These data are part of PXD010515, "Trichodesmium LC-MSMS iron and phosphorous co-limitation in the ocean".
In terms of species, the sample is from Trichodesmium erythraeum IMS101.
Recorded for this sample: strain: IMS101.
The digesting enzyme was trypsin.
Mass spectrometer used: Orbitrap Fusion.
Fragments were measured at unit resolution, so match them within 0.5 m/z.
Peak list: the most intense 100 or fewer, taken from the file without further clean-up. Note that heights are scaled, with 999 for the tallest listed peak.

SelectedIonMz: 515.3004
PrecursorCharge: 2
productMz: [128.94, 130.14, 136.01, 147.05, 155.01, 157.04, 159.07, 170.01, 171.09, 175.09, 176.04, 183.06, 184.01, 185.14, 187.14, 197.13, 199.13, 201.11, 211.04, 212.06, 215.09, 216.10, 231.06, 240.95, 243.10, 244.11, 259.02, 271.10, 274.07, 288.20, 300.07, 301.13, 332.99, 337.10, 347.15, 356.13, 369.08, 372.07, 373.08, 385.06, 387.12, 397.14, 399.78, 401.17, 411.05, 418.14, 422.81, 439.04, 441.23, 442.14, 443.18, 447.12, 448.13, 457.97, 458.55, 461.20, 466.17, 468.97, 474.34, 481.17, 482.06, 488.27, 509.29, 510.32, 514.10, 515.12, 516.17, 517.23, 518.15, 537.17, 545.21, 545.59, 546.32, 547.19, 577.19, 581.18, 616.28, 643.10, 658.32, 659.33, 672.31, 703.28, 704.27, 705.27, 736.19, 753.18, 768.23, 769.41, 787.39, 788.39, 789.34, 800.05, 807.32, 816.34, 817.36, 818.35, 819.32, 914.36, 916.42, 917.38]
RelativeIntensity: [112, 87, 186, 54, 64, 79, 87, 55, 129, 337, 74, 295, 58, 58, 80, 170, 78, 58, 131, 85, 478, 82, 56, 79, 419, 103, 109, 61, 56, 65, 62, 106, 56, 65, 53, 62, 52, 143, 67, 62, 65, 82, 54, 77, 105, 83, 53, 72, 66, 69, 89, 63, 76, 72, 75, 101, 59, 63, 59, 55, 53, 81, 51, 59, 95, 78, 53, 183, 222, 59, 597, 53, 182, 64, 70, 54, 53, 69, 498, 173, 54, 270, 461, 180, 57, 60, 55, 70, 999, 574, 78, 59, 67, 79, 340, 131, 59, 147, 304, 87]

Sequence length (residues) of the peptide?
9 residues long.

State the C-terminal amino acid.
Residue: arginine (R).

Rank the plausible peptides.
#1 LEEIGSILR: very high

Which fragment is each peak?
y1-H2O+ = 157.04; y1+ = 175.09; a2+ = 215.09; b2+ = 243.10; y2-NH3+ = 271.10; y2+ = 288.20; b3+ = 372.07; y3+ = 401.17; y4+ = 488.27; y5+ = 545.21; y6+ = 658.32; y6+ 13C = 659.33; y7-H2O+ = 769.41; y7+ = 787.39; y7+ 13C = 788.39; y8+ = 916.42; y8+ 13C = 917.38